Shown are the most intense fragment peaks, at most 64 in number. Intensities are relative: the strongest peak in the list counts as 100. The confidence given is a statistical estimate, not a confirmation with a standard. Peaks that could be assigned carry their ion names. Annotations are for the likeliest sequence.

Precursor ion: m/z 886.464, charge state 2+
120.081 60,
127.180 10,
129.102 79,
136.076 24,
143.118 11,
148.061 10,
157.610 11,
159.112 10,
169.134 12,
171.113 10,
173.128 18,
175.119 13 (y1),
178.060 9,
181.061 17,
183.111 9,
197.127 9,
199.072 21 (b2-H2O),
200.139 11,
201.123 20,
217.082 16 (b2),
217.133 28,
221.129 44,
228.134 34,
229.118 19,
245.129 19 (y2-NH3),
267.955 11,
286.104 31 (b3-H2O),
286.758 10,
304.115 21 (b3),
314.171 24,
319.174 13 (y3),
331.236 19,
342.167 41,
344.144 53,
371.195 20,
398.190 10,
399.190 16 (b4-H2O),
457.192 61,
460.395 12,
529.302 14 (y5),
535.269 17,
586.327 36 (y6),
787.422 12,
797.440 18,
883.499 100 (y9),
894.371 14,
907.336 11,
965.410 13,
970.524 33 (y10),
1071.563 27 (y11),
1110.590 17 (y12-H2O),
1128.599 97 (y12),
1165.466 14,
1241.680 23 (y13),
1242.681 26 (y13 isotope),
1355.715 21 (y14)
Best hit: ESSLNLGTSPSLGPIGSR 99%
Chemical formula: C74H126N22O28; Theoretical neutral mass: 1770.9112 Da; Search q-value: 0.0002; Stretches of unproven order: E1-S2, P10-L12, P14-I15, G16-S17

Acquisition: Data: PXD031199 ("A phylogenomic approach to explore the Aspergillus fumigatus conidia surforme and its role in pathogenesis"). Experimental condition: material: conidial surface peptides (trypsin shaving); medium: potato dextrose agar. Digestion: trypsin. Instrument for these spectra: Q Exactive HF.